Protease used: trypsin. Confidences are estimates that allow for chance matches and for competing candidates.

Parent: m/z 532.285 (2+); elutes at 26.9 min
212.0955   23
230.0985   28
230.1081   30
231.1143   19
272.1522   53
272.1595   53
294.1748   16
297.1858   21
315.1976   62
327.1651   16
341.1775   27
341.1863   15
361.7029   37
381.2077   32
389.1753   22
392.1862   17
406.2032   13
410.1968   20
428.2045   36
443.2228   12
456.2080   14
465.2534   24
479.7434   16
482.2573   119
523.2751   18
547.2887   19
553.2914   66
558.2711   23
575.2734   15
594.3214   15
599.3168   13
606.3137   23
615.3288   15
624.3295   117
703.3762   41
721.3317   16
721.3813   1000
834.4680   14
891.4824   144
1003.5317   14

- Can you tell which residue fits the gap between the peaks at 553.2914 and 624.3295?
  The residue mass of alanine (A) is 71.0371, which matches the gap of 71.0381.

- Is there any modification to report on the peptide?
  No modification to report.

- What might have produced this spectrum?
  ATGLPAATSFK
Confidence: 0.99
Next best: nothing close

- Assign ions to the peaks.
  b3 = 230.11, internal TGL = 272.16, y2 = 294.17, internal PAAT = 341.18, y3 = 381.21, y4 = 482.26, precursor-H2O 2+ = 523.28, y5 = 553.29, internal PAATSF = 575.27, y6-H2O = 606.31, y6 = 624.33, y7-H2O = 703.38, y7 = 721.38, y8 = 834.47, y9 = 891.48

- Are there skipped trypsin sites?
  No missed cleavages.

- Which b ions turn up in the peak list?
  b3.